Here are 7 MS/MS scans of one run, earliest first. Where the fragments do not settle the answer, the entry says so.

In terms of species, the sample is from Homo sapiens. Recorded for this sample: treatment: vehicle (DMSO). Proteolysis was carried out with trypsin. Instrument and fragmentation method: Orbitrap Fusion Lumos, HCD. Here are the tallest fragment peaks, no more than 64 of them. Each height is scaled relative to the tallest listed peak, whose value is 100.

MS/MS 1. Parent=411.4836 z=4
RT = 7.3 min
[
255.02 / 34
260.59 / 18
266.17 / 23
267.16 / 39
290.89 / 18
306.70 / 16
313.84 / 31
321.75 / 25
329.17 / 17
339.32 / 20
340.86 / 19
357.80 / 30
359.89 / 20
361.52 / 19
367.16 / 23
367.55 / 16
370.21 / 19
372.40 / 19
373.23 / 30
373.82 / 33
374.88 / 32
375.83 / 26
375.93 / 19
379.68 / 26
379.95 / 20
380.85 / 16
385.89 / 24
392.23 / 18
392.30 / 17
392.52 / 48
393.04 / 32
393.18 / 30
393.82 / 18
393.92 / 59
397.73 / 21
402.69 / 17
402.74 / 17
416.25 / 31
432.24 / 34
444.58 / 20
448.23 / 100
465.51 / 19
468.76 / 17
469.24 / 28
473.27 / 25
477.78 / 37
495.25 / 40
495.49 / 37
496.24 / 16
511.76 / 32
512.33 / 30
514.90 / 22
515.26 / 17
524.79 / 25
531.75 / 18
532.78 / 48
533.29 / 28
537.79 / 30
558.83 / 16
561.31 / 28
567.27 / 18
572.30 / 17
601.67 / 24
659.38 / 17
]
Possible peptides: none found
Observed mass: 1641.905 Da

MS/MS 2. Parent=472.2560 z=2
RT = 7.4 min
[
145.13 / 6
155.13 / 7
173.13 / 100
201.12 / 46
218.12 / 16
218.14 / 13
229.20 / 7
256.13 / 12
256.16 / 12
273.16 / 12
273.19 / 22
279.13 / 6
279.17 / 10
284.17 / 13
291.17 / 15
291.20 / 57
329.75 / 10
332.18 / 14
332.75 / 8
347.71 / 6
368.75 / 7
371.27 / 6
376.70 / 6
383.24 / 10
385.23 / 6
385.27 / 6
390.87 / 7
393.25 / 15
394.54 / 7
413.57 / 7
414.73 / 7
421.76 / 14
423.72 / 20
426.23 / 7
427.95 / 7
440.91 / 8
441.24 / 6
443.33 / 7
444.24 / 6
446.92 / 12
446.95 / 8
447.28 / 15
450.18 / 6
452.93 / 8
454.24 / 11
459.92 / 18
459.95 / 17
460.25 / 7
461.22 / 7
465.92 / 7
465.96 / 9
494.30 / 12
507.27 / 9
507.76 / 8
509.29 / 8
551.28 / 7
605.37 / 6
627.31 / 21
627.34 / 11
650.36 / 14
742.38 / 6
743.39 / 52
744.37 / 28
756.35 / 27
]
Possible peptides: unassigned
Observed mass: 942.497 Da

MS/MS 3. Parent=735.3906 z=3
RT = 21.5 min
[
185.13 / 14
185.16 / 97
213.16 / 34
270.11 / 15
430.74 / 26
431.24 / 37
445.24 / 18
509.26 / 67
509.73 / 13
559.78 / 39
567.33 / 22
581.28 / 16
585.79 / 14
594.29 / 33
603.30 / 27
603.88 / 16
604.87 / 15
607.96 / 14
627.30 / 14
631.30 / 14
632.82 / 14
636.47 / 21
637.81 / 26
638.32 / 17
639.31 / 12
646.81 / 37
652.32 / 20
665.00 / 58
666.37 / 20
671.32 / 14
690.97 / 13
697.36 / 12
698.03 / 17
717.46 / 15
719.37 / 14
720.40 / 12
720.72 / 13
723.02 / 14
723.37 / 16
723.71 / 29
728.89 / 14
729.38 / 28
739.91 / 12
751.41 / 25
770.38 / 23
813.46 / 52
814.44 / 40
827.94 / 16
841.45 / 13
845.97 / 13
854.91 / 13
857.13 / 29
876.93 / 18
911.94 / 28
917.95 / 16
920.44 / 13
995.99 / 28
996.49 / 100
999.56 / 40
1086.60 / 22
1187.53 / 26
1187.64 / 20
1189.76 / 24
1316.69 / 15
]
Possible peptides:
1. LVSNHSLHETSSVFVDSLTK(+4) (99%)
Elemental formula: C96H150[2H]4N26O33; Bond coverage: 12 of 19; Source protein: Filamin-A (FLNA, P21333); Protein's organism: Homo sapiens; Observed mass: 2203.150 Da
Fragment ions: a2 = 185.16, b2 = 213.16, b9++ = 509.26, b10++ = 559.78, y5 = 567.33, b11-H2O++ = 594.29, b11++ = 603.30, b12-H2O++ = 637.81, b6 = 638.32, b12++ = 646.81, parent-H2O+++ = 729.38, b7 = 751.41, y7 = 813.46, b16++ = 876.93, b17++ = 920.44, y18++ = 996.49, y9 = 999.56, y10 = 1086.60, y11 = 1187.64, y12 = 1316.69

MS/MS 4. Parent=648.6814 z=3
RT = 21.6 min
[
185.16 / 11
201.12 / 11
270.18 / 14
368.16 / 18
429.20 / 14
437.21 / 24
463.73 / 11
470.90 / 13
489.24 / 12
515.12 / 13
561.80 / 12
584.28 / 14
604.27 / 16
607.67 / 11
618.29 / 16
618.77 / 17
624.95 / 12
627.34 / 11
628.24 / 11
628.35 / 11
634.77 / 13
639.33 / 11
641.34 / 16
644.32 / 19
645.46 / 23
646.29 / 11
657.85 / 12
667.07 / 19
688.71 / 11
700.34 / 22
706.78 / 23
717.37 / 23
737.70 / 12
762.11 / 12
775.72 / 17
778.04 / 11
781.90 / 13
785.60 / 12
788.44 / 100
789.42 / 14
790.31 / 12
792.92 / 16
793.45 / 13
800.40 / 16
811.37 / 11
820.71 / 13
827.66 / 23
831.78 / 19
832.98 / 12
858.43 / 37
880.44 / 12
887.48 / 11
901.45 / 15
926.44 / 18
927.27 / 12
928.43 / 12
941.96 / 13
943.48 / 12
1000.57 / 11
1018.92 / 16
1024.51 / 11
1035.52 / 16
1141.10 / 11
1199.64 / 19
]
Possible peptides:
1. QQQFNVQALVAVGDHASK(+4) (60%)
Observed mass: 1943.022 Da
Fragment ions: b3-NH3 = 368.16, b5 = 646.29, y7-NH3 = 700.34, y7 = 717.37, y9 = 887.48, b8-H2O = 926.44, y10 = 1000.57

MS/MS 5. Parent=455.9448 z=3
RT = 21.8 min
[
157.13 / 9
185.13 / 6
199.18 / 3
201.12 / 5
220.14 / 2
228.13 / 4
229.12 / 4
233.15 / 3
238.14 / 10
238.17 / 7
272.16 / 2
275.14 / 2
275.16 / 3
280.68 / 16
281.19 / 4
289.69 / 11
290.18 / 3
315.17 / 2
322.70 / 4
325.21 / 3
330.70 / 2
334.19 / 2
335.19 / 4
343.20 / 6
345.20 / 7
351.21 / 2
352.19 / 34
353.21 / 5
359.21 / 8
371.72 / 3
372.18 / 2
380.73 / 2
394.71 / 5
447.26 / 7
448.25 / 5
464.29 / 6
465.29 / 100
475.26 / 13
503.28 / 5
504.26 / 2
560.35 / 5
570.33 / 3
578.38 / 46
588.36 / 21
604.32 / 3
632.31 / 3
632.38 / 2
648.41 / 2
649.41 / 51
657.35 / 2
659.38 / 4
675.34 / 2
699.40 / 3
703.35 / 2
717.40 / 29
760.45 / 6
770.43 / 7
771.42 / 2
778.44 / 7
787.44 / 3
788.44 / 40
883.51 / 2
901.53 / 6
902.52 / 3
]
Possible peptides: not identified
Observed mass: 1364.813 Da

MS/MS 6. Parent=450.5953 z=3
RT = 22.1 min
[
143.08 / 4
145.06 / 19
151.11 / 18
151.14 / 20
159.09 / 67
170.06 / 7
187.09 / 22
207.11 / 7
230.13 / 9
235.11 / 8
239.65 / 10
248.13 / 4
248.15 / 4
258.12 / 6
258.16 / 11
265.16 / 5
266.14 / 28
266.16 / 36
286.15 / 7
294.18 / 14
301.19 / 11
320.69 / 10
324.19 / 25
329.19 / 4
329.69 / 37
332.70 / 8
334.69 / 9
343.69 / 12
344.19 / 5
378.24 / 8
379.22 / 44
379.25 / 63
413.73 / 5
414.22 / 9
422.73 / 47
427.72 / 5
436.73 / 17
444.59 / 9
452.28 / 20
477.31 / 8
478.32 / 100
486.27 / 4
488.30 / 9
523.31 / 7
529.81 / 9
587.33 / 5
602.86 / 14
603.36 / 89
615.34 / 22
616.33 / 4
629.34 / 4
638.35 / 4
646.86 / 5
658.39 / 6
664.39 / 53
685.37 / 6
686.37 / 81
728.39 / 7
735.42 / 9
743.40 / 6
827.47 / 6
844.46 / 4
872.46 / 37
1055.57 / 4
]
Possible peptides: none found
Observed mass: 1348.764 Da

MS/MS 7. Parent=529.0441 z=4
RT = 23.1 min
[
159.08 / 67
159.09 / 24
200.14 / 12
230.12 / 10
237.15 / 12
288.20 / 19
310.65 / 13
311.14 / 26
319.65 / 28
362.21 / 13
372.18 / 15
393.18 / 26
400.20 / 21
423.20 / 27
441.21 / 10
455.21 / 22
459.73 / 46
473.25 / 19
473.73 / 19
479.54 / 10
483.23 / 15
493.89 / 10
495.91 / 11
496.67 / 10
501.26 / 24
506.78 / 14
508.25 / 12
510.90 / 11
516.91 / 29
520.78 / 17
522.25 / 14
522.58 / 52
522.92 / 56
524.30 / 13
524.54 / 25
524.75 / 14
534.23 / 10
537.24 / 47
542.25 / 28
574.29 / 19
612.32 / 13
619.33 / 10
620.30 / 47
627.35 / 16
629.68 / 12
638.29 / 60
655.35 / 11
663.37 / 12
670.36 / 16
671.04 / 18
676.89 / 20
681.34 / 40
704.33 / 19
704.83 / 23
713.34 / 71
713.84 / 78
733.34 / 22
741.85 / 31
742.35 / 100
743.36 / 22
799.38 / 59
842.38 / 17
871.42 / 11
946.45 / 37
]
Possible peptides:
1. QHLHLMVQLLRPQDDIR at M+1 (55%)
Observed mass: 2112.147 Da (M+1 peak)
Fragment ions: y2 = 288.20, y6++ = 372.18, y8++ = 506.78, parent-H2O++++ = 524.30, parent-NH3++++ = 524.54, b5-NH3 = 612.32, y10++ = 627.35, y11++ = 676.89, y6 = 743.36